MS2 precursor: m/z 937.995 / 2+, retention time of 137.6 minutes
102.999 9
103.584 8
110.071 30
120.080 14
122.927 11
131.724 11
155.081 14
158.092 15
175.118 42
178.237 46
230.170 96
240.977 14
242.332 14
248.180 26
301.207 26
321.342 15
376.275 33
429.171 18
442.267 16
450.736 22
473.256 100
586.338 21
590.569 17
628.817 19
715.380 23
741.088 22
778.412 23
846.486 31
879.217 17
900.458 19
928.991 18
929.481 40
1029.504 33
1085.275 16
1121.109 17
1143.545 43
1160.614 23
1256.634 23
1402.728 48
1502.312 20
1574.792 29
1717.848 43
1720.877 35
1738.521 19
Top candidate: (tmt)-AGDIENAENILTVMR
Posterior probability: 0.99
PTMs: a TMT 6/10/11-plex tag on the N-terminus | Molecular formula: C76[13C]4H136N21[15N]O27S | Calculated mass: 1873.9771 Da | Intensity explained: 56% | Source protein: PROP1-like PPR domain-containing protein (LRPPRC, A0ABI7XU63) | Protein positions: 245-259 | Precursor neutral mass: 1873.975 Da | Order taken from the database: G2-D3, N6-A7, L11-M14
Assignments:
158.092: y1-NH3
175.118: y1
230.170: tag ion
301.207: b1
429.171: internal NAEN
442.267: internal NILT
473.256: b3
586.338: b4
715.380: b5
846.486: y7
900.458: b7
928.991: parent-H2O^2
929.481: parent-NH3^2
1029.504: b8
1143.545: b9
1160.614: y10
1256.634: b10
1402.728: y12
1574.792: y14

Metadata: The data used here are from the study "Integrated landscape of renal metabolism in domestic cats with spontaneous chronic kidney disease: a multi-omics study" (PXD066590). Material from Felis catus was analysed. Conditions of this sample: material: kidney medulla. The peptides come from proteins digested with trypsin. Which instrument? Orbitrap Fusion Lumos.